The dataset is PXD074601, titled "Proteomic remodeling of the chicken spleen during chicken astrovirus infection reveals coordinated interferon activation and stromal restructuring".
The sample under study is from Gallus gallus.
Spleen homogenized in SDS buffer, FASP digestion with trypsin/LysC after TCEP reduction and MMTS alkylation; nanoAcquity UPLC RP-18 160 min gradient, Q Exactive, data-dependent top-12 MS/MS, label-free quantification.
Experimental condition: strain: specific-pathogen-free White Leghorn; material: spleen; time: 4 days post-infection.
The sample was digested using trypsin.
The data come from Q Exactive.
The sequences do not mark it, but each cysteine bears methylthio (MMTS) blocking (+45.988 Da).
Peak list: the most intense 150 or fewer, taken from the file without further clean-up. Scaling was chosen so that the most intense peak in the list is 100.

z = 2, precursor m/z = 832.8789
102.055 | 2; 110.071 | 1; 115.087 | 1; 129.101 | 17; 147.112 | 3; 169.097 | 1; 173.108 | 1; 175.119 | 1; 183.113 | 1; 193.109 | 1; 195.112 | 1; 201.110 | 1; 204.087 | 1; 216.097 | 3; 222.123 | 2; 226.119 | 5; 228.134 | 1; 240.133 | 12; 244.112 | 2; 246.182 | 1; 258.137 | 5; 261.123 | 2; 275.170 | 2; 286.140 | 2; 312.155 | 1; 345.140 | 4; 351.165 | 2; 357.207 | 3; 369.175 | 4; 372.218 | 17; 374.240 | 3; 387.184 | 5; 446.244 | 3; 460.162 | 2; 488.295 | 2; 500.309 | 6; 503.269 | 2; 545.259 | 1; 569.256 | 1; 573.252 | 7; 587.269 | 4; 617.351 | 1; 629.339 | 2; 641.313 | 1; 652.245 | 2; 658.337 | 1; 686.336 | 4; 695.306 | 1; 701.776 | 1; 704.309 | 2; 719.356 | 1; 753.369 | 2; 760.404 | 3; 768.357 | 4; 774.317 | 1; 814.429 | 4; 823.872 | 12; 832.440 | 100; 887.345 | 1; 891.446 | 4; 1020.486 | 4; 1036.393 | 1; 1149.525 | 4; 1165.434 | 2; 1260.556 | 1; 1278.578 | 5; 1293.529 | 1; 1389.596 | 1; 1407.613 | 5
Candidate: EKEEEEMMEKPQK (99%)
Precursor error: -0.0 ppm
Protein: IK cytokine (IK, Q5ZHM2)
Residues: 182-194
Protein's organism: Gallus gallus
Observed mass: 1663.743 Da
Peak assignments: 102.055 a1 | 129.101 y1-18 | 147.112 y1 | 226.119 int PQ | 240.133 b2-18 | 275.170 y2 | 369.175 b3-18 | 372.218 y3 | 387.184 b3 | 500.309 y4 | 695.306 y11-18(2+) | 704.309 y11(2+) | 760.404 y6 | 768.357 y12(2+) | 774.317 b6 | 823.872 parent-18(2+) | 887.345 b7-18 | 891.446 y7 | 1020.486 y8 | 1036.393 b8 | 1149.525 y9 | 1165.434 b9 | 1260.556 y10-18 | 1278.578 y10 | 1293.529 b10 | 1389.596 y11-18 | 1407.613 y11